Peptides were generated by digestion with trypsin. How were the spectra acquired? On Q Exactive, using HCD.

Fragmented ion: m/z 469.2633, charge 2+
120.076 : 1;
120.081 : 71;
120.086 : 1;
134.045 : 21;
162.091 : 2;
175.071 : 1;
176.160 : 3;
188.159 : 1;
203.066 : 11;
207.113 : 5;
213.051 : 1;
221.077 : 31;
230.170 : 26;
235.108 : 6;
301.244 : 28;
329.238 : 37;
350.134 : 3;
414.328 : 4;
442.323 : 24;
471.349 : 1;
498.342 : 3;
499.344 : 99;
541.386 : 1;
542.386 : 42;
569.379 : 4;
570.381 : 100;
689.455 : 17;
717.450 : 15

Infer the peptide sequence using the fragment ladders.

From precursor m/z 469.2633 and charge 2+, the neutral mass comes to 936.512 Da.

b series, N-terminal end first, starting from the mass of a proton (1.007):
b1 329.238: +328.231 = V with the terminal +229.16
b2 442.323: +113.085 = L/I
b3 499.344: +57.021 = G
b4 570.381: +71.037 = A
b5 717.450: +147.069 = F
Delta mass, final b ion to full peptide (MH+ minus water): 202.06 = possibly A + M, or D + S

Combined: (+229.16)-VLGAF[gap 202.06]. These steps give only the mass of each gap. L = Leu or Ile.

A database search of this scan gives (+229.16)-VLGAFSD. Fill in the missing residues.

202.06: SD, 202.059 by calculation
The whole peptide comes to 936.512 Da, against 936.512 measured.

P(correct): 0.99
Marked peaks:
120.081 F immonium
134.045 y1
203.066 y2-18
207.113 internal-FS-28
221.077 y2
230.170 whole tag
235.108 internal-FS
301.244 a1
329.238 b1
350.134 y3-18
414.328 a2
442.323 b2
471.349 a3
499.344 b3
542.386 a4
570.381 b4
689.455 a5
717.450 b5